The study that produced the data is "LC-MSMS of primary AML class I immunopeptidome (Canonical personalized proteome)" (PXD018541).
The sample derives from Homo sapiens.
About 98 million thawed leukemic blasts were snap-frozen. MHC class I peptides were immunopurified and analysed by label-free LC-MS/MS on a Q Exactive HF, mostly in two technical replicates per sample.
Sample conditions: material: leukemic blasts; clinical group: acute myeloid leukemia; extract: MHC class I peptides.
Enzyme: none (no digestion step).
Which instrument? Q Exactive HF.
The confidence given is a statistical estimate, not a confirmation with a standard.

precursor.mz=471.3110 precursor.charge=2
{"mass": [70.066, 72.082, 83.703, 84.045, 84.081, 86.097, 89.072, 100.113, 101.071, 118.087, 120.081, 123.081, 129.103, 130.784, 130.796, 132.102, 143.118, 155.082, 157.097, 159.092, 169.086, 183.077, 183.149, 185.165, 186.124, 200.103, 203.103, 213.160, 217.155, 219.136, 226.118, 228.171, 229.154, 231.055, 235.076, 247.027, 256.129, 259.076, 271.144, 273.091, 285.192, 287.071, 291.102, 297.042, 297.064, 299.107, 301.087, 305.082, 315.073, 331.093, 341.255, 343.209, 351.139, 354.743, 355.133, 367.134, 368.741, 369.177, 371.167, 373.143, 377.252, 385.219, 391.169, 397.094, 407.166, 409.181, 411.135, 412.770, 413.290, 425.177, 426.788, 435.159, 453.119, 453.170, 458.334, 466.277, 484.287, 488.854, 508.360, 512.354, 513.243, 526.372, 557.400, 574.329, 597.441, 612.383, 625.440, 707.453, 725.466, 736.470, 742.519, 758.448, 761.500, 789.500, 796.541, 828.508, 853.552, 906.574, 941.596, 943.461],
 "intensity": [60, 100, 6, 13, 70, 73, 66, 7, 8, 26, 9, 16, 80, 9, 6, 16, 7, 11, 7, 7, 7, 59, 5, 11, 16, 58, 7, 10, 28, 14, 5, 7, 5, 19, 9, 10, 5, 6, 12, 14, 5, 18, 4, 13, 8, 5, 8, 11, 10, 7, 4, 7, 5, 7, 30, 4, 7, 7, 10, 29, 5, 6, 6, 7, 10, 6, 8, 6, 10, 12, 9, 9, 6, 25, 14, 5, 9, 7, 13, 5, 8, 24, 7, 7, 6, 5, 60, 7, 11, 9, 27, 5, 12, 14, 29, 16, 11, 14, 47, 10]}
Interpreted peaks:
- 118.087: y1
- 217.155: y2
- 458.334: y4
- 557.400: y5
- 742.519: y7
- 200.103: b2
- 385.219: b4
- 484.287: b5
- 612.383: b6
- 725.466: b7
- 412.770: b8(2+)
- 853.552: y8-NH3
- 183.077: b2-NH3
- 466.277: b5-H2O
- 707.453: b7-H2O
- 285.192: internal GKV
- 341.255: internal VKL
- 413.290: internal GKVK
- 72.082: V immonium
- 84.045: Q-NH3 immonium
- 84.081: K-NH3 immonium
- 86.097: L/I immonium
- 101.071: Q immonium
Leading candidate: AQGKVKLVV (prob. 99%)
Chemical formula: C43H80N12O11; Precursor mass error: +0.5 ppm; Intensity explained: 35%; Cleavages seen: 6 of 8; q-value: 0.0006; Species: Homo sapiens; Precursor neutral mass: 940.607 Da